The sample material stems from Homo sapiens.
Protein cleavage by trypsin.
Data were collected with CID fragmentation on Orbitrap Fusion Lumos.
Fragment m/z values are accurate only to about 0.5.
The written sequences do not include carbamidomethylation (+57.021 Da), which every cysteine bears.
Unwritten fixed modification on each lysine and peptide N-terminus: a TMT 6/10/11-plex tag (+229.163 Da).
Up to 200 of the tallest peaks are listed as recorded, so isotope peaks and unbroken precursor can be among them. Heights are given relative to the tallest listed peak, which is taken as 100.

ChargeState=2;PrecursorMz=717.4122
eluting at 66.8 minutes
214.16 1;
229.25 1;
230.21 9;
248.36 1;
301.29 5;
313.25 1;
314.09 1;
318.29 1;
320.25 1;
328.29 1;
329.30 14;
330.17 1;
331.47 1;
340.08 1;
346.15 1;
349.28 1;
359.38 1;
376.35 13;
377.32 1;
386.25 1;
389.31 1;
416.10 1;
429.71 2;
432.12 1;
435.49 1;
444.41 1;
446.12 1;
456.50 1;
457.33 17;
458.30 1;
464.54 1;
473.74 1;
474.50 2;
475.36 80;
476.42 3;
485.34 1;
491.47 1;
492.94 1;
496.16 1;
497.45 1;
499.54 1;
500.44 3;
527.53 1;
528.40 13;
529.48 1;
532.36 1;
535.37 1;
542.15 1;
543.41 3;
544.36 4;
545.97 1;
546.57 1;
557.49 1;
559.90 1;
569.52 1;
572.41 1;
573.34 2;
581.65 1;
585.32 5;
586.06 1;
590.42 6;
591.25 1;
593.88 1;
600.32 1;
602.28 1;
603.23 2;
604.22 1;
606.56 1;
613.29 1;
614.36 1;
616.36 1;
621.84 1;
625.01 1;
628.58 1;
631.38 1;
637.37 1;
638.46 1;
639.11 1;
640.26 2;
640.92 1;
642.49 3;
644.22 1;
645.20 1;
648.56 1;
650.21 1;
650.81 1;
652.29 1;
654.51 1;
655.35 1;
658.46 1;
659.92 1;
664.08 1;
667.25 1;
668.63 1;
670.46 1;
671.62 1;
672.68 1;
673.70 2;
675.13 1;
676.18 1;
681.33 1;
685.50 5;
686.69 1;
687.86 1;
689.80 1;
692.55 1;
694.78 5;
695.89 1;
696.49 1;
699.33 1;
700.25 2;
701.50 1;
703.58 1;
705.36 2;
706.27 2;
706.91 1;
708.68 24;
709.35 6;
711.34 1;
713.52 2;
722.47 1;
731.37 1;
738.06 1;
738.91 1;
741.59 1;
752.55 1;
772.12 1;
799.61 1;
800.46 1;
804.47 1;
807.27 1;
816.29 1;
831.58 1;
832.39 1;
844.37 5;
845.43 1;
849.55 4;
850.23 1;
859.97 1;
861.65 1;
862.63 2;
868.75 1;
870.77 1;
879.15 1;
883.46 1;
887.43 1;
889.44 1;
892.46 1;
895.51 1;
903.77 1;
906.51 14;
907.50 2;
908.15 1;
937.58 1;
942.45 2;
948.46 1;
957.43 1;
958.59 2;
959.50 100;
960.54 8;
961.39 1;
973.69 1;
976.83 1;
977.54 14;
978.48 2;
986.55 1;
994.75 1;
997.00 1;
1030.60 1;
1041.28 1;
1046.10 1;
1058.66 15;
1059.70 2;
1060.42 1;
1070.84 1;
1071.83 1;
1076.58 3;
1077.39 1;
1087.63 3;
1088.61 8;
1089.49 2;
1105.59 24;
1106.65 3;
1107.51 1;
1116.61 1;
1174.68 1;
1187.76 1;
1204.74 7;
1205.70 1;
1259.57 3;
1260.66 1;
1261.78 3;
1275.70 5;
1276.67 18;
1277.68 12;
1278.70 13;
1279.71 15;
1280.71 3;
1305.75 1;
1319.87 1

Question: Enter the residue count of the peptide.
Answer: It contains 9 residues.

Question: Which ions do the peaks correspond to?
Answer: 376.35 y1 +K; 475.36 y2 +V; 590.42 y3 +D; 849.55 y5 +QM; 906.51 y6 +G; 977.54 y7 +A; 1105.59 y8 +Q; 329.30 b1 +V; 457.33 b2 +Q; 528.40 b3 +A; 585.32 b4 +G; 844.37 b6 +QM; 959.50 b7 +D; 1058.66 b8 +V; 1087.63 y8-H2O; 1088.61 y8-NH3; 544.36 y8-H2O²⁺; 301.29 a1; 500.44 a3; 685.50 a5; 708.68 precursor-H2O²⁺; 377.32 y1 M+1; 458.30 b2 M+1; 476.42 y2 M+1; 529.48 b3 M+1; 591.25 y3 M+1; 845.43 b6 M+1; 907.50 y6 M+1; 978.48 y7 M+1; 1059.70 b8 M+1; 1089.49 y8-NH3 M+1; 1106.65 y8 M+1

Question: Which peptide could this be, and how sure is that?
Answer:
* VQAGQMDVK: near certain

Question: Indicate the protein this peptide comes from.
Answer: Protein AHNAK2 (AHNAK2, Q8IVF2), residues 3697 to 3705.

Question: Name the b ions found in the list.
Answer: b1, b2, b3, b4, b6, b7 and b8.

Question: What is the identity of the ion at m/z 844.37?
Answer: Assignment for m/z 844.37: b6, i.e. the first 6 residues (VQAGQM), charge 1+.